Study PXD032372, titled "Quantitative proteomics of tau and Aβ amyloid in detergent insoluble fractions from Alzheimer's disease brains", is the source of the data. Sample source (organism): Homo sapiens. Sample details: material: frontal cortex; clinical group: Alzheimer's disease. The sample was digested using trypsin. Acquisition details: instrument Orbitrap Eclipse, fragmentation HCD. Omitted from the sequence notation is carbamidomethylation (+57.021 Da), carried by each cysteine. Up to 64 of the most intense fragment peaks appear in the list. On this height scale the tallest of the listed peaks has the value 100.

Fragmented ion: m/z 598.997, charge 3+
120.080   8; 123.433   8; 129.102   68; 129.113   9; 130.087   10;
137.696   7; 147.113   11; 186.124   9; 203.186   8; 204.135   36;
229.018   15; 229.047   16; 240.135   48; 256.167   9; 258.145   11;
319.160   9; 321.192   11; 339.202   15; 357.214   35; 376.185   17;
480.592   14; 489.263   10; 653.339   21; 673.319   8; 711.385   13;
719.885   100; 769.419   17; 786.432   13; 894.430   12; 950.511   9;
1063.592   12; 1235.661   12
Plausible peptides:
#1 EKVPGLNRDPTVLGN(deam)GK | firm, 99%
Modified residues: deamidation on N15 | Chemical formula: C77H131N23O26 | Calculated monoisotopic mass: 1793.9636 Da | Matched intensity: 73% | Cleavages seen: 8 of 16 | From protein: Serine/threonine-protein kinase LMTK3 (LMTK3, Q96Q04) | Species: Homo sapiens | Precursor neutral mass: 1793.969 Da
Ion assignments: 129.102 = y_1-H2O; 129.113 = R immonium; 130.087 = y_1-NH3; 147.113 = y_1; 186.124 = y_2-H2O; 204.135 = y_2; 240.135 = b_2-H2O; 258.145 = b_2; 319.160 = y_3; 339.202 = b_3-H2O; 357.214 = b_3; 376.185 = y_4; 489.263 = y_5; 653.339 = int PGLNRD; 719.885 = y_14(2+); 769.419 = y_15(2+); 786.432 = y_8